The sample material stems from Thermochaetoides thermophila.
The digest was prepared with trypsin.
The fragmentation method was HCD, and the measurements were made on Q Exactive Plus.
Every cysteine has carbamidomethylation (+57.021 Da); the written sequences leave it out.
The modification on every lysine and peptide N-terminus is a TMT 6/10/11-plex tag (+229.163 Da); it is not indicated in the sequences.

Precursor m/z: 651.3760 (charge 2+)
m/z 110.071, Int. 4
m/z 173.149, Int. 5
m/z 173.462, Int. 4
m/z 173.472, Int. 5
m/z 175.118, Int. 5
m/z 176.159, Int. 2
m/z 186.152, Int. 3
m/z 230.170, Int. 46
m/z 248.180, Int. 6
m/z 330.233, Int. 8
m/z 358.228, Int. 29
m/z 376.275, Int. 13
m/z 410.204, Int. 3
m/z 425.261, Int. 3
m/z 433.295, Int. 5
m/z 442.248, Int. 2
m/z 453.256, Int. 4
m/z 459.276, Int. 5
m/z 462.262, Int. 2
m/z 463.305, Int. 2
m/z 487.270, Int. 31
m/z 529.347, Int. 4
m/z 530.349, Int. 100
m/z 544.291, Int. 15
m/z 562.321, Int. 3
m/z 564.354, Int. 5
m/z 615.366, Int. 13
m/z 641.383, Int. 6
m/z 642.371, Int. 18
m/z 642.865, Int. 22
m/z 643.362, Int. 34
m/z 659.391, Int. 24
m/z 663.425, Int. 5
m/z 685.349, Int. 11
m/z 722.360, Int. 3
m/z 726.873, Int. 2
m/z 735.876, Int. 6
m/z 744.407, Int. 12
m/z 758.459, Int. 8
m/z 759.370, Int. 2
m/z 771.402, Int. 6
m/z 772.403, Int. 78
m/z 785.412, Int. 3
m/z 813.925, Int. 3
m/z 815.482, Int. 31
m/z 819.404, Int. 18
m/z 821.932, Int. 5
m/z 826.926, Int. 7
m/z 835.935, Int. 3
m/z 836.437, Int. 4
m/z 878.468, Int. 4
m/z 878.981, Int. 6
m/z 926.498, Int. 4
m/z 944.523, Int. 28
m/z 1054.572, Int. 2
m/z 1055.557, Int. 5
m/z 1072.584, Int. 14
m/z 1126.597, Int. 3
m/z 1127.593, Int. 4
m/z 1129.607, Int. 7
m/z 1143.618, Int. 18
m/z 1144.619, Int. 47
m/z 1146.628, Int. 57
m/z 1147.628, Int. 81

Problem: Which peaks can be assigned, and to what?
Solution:
ion	m/z
y1+	376.275
y2+	433.295
y3+	530.349
y4+	659.391
y5+	758.459
y6+	815.482
y7+	944.523
b1+	358.228
b2+	487.270
b3+	544.291
b4+	643.362
b5+	772.403
y4-H2O+	641.383
a1+	330.233
a2+	459.276
a4+	615.366
a5+	744.407
prec-H2O++	642.371
prec-NH3++	642.865
whole tag	230.170

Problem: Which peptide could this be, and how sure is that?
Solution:
1. QEGVEPGK, confident, 99%

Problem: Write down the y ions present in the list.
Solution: y1, y2, y3, y4, y5, y6 and y7.

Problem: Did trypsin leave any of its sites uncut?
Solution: It has none.